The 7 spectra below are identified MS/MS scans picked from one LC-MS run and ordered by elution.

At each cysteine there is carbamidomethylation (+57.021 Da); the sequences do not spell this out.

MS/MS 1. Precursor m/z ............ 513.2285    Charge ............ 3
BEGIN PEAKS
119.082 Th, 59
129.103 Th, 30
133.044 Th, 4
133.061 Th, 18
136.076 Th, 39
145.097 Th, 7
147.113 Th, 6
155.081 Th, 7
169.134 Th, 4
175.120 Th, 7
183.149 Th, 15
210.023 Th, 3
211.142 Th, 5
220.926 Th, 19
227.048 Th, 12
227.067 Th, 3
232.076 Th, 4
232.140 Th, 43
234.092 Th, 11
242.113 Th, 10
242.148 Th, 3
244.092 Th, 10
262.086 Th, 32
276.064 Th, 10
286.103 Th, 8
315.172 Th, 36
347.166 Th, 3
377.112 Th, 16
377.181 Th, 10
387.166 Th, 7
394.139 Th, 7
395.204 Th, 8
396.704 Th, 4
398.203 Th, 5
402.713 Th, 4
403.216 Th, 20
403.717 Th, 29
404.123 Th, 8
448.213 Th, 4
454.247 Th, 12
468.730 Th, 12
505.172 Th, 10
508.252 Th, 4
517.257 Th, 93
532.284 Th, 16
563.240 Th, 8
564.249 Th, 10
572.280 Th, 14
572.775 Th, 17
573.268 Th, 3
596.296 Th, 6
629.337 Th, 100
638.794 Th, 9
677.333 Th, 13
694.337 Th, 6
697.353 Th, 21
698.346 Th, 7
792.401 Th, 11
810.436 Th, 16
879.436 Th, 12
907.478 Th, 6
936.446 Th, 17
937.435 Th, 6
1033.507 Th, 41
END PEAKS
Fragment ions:
mz,ion
175.120,y1
232.140,y2
347.166,y3
532.284,y5
629.337,y6
315.172,y6++
792.401,y7
396.704,y7++
879.436,y8
936.446,y9
468.730,y9++
1033.507,y10
517.257,y10++
638.794,y12++
262.086,b2
377.112,b3
505.172,b4
508.252,y10-H2O++
572.280,y11-H2O++
572.775,y11-NH3++
234.092,a2
155.081,internal PG
242.113,internal PGS
244.092,internal DQ
276.064,internal CD
398.203,internal PGKD
404.123,internal CDQ
133.044,imm. C(cam)
136.076,imm. Y
Shortlist:
1. TCDQPGSYPGKDGR (99%)
Monoisotopic mass: 1536.6627 Da | Residues whose order the peaks leave open: T1-C2, G10-K11

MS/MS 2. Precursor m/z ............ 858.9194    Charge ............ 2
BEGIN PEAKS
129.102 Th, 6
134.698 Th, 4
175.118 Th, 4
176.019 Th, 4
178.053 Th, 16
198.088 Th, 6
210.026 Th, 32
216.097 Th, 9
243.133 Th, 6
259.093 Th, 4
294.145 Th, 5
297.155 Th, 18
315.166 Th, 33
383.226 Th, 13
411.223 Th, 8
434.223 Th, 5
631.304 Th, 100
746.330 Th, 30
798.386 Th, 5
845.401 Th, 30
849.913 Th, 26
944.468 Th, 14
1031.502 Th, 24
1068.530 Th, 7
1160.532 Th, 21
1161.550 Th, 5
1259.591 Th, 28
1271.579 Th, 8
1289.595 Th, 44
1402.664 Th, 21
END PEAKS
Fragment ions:
mz,ion
631.304,y6
746.330,y7
845.401,y8
944.468,y9
1031.502,y10
1160.532,y11
1289.595,y12
1402.664,y13
216.097,b2
315.166,b3
129.102,y1-H2O
1271.579,y12-H2O
198.088,b2-H2O
297.155,b3-H2O
411.223,b4-NH3
1068.530,b10-H2O
849.913,parent-H2O++
243.133,internal IE
259.093,internal EE
Shortlist:
1. QSVIEESVVDPNSGEK (99%)
Monoisotopic mass: 1715.8214 Da | Residues whose order the peaks leave open: Q1-S2, P11-K16

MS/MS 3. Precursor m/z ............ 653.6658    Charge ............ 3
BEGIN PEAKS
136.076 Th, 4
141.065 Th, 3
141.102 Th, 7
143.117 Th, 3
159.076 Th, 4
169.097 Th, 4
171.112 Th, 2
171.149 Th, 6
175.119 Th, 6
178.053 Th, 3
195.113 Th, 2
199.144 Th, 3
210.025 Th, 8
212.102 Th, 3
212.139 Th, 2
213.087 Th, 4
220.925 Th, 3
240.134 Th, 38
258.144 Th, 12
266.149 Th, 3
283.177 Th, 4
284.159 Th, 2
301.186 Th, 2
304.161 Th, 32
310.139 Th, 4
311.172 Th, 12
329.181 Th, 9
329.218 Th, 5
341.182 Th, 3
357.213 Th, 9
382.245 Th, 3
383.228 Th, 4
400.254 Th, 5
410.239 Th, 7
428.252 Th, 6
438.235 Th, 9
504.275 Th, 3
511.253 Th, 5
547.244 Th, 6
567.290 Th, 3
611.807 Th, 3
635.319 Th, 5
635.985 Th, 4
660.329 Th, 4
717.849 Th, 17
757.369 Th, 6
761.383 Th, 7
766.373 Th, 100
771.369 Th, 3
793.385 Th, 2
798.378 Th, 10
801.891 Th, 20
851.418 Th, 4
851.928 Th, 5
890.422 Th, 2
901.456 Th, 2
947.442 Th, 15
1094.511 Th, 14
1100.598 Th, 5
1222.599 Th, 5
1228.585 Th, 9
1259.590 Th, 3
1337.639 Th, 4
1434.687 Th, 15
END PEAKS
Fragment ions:
mz,ion
175.119,y1
304.161,y2
547.244,y4
660.329,y5
761.383,y6
890.422,y7
947.442,y8
1094.511,y9
1222.599,y10
611.807,y10++
1337.639,y11
1434.687,y12
717.849,y12++
766.373,y13++
801.891,y14++
851.418,y15++
159.076,b2
258.144,b3
357.213,b4
428.252,b5
757.369,y13-H2O++
793.385,y14-NH3++
141.065,b2-H2O
240.134,b3-H2O
410.239,b5-H2O
329.218,a4
400.254,a5
141.102,internal AP-CO
143.117,internal VA-CO
169.097,internal AP
171.112,internal VA
171.149,internal VV-CO
195.113,internal PP
199.144,internal VV
213.087,internal PD
266.149,internal APP
310.139,internal PPD
341.182,internal PDK
438.235,internal PPDK
Shortlist:
1. GTVVAPPDKFGETLQDER (99%)
Monoisotopic mass: 1957.9745 Da | Residues whose order the peaks leave open: G1-T2, Q15-D16

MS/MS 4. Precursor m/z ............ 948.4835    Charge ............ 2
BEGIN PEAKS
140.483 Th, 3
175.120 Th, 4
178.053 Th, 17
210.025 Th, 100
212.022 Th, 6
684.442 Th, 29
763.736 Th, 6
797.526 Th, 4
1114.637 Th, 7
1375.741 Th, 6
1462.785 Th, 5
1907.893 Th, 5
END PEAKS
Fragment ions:
mz,ion
175.120,y1
684.442,y6
797.526,y7
1114.637,y10
1375.741,y13
1462.785,y14
Shortlist:
1. ASTSSSSSSSETLPLVVTR (90%)
Monoisotopic mass: 1894.9484 Da | Residues whose order the peaks leave open: A1-S5, S10-T12, P14-T18

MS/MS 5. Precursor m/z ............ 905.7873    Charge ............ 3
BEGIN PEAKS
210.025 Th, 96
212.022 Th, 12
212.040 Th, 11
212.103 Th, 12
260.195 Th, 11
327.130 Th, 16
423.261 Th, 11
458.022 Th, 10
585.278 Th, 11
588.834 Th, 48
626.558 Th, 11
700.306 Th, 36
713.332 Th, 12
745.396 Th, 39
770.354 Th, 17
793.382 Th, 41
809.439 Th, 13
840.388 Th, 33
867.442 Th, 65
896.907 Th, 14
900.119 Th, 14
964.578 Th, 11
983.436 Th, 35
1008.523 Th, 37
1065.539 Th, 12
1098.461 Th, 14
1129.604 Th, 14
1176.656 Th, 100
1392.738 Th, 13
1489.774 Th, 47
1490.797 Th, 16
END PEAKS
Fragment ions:
mz,ion
260.195,y2
423.261,y3
964.578,y8
1176.656,y10
588.834,y10++
1392.738,y12
1489.774,y13
745.396,y13++
809.439,y14++
1008.523,y17++
1065.539,y18++
1129.604,y19++
867.442,y22+++
327.130,b3
700.306,b6
983.436,b8
1098.461,b9
770.354,b13++
900.119,parent-NH3+++
212.103,internal PN
585.278,internal PNMKN
Shortlist:
1. DPNMKNPWDKPTDPDSIKNVYLK (99%)
Monoisotopic mass: 2714.3374 Da | Residues whose order the peaks leave open: P2-N3, P7-W8, T12-D13, P14-D15, S16-V20, L22-K23

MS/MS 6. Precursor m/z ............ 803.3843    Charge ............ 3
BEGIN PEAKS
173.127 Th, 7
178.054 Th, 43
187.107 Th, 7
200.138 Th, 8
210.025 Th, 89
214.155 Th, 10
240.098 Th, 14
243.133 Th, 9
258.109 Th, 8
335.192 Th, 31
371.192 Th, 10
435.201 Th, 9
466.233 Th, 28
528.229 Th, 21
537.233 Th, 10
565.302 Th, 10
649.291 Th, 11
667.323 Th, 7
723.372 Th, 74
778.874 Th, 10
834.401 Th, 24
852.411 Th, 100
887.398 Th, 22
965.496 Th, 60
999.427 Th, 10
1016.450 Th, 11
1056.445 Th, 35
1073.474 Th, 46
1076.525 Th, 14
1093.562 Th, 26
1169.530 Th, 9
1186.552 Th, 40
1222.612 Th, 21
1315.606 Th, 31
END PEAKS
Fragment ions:
mz,ion
335.192,y3
466.233,y4
565.302,y5
723.372,y7
852.411,y8
965.496,y9
1093.562,y10
1222.612,y11
887.398,b7
1016.450,b8
1073.474,b9
537.233,b9++
1186.552,b10
1315.606,b11
778.874,b13++
834.401,y8-H2O
1076.525,y10-NH3
435.201,b7-H2O++
999.427,b8-NH3
1056.445,b9-NH3
528.229,b9-H2O++
1169.530,b10-NH3
649.291,b11-H2O++
200.138,a2
240.098,internal EQ-H2O
243.133,internal LE
258.109,internal EQ
371.192,internal LEQ
Shortlist:
1. QVMREQDEGLEQLEGTVMSTK (99%)
Monoisotopic mass: 2407.1359 Da | Residues whose order the peaks leave open: Q1-D7, G15-T16, S19-K21

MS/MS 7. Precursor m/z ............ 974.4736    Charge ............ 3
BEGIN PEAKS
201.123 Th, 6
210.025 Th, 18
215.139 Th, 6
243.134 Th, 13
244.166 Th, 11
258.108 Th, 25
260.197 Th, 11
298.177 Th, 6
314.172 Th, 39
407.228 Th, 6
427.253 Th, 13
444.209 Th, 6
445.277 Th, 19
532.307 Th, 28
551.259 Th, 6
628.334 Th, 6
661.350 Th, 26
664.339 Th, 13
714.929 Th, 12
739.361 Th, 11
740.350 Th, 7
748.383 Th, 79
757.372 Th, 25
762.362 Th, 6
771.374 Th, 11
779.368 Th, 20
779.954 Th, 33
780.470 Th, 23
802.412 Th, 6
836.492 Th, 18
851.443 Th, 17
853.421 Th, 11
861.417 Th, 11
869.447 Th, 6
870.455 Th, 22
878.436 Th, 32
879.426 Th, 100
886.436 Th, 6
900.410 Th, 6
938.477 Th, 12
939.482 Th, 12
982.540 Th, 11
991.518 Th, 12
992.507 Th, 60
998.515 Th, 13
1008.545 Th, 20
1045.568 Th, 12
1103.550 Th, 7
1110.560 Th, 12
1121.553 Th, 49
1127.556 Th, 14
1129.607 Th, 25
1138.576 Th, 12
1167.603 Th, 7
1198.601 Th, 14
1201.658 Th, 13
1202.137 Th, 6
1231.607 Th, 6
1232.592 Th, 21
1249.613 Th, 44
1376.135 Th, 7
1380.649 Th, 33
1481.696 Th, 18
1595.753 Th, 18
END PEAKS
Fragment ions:
mz,ion
260.197,y2
445.277,y4
532.307,y5
661.350,y6
748.383,y7
879.426,y8
992.507,y9
1121.553,y10
1249.613,y11
1380.649,y12
1481.696,y13
1595.753,y14
314.172,b3
427.253,b4
628.334,b6
757.372,b7
870.455,b8
998.515,b9
1127.556,b10
1198.601,b11
861.417,y8-H2O
1103.550,y10-H2O
1231.607,y11-H2O
1232.592,y11-NH3
739.361,b7-H2O
740.350,b7-NH3
853.421,b8-NH3
201.123,internal LS
215.139,internal EL-CO
243.134,internal EL
258.108,internal QE
444.209,internal ELSN
Shortlist:
1. IAELSNEIQEAQNTMQELMSESGQLK (90%)
Monoisotopic mass: 2920.3794 Da | Residues whose order the peaks leave open: I1-E3, S5-N6, G23-Q24, L25-K26

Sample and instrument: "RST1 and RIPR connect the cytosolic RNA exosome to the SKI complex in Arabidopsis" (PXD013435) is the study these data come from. Organism: Arabidopsis thaliana. Co-immunoprecipitation proteomics in Arabidopsis flower buds to identify partners of the cytosolic RNA exosome. GFP-tagged RST1, RIPR, RRP41, RRP45B/CER7 and RRP45A were used as baits, compared with control IPs (wild type or free GFP with anti-GFP antibodies, and anti-HA IPs). Protein digestion was performed with trypsin. Spectra from Q Exactive.